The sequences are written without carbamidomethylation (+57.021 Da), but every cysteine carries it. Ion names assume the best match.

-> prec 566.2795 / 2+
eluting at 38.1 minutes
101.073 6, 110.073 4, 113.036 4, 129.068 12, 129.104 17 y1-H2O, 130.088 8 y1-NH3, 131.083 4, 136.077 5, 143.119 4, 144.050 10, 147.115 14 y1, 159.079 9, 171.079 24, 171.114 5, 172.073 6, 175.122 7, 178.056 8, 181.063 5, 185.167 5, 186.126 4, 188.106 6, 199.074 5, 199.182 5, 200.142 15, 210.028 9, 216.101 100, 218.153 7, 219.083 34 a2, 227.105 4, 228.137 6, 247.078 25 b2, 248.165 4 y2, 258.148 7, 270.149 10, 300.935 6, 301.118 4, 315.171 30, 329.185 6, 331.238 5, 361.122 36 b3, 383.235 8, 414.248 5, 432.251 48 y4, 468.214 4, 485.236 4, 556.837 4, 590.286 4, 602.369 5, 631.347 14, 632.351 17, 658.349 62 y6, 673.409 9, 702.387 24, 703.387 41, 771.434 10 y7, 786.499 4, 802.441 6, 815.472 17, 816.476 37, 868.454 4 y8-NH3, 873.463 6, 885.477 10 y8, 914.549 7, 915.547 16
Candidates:
1) DMNLPEPSTK [99%]
Chemical formula: C47H78N12O18S; Calculated mass: 1130.5278 Da; Species: Carnobacterium divergens; Order not shown by the fragments: D1-M2, P5-E6, P7-S8
Probably mixed in: TNVLAGNELAK, 2+, precursor 565.32. Ions: b2 at 216.101, y2 at 218.153, b3 at 315.171, y3 at 331.238, y6 at 631.347, y7 at 702.387, y8 at 815.472

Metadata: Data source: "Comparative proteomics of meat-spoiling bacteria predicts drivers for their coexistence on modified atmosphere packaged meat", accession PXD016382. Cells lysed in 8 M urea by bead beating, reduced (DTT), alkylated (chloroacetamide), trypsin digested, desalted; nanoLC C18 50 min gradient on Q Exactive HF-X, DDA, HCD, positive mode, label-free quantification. Conditions of this sample: material: bacterial cells; medium: meat simulation medium; time: exponential growth phase. Digestion was done with trypsin. The spectra come from Q Exactive HF-X, and fragmentation was by HCD.